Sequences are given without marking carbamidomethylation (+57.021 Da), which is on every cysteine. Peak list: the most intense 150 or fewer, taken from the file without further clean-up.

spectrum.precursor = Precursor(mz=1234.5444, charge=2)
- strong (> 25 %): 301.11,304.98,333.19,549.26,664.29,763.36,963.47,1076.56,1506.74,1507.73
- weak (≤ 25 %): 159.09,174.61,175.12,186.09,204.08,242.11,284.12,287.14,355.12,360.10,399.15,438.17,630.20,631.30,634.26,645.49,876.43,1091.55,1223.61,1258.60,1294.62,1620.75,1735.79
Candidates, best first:
1. GQDATEMDNPDAFLSIVDTDWK (99%)
Modified residues: none
Bond coverage: 12 of 21
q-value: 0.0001
Stretches of unproven order: G1-Q2, A4-M7, D8-N9, P10-A12, T19-D20, W21-K22
Annotated peaks: {"1506.74": "y13", "333.19": "y2", "763.36": "y6", "963.47": "y8", "549.26": "y4", "1507.73": "y13 iso1", "664.29": "y5", "1076.56": "y9", "301.11": "b3", "1223.61": "y10", "1735.79": "y15", "876.43": "y7", "186.09": "b2", "159.09": "Imm-W", "355.12": "b4-NH3", "284.12": "int. PDA", "631.30": "int. PDAFLS"}

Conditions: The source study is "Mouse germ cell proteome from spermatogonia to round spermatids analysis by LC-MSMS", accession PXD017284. The specimen is from Mus musculus. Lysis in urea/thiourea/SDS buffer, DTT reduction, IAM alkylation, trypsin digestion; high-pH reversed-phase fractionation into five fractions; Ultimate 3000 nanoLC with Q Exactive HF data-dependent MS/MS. Sample conditions: material: male germ cells; fraction: fraction 1. enzyme=trypsin. Setup: Q Exactive HF, HCD.